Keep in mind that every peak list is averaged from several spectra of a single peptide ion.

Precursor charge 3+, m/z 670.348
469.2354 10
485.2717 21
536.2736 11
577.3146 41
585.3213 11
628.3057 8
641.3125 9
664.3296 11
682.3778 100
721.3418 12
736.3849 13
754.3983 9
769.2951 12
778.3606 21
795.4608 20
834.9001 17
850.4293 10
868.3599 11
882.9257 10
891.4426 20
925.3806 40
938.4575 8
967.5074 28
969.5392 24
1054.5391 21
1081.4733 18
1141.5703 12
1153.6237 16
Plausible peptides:
#1 QVLINDANSSGDLPTSLHK	confident, 99%
PTMs: none; Elemental formula: C85H141N25O31; Calculated monoisotopic mass: 2008.0225 Da; Explained intensity: 61%; Order not shown by the fragments: Q1-V2, D6-A7, G11-D12, T15-K19
Interpreted peaks: [(585.32, "y5"), (682.38, "y6"), (795.46, "y7"), (967.51, "y9"), (1054.54, "y10"), (1141.57, "y11"), (628.31, "y12^2"), (721.34, "y14^2"), (778.36, "y15^2"), (834.90, "y16^2"), (891.44, "y17^2"), (754.40, "b7"), (882.93, "y17-NH3^2"), (736.38, "b7-H2O"), (850.43, "b8-H2O"), (664.33, "parent-H2O^3"), (536.27, "PTSLH internal")]

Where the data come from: The biological material was derived from Zea mays. Tandem mass spectra were obtained by CID.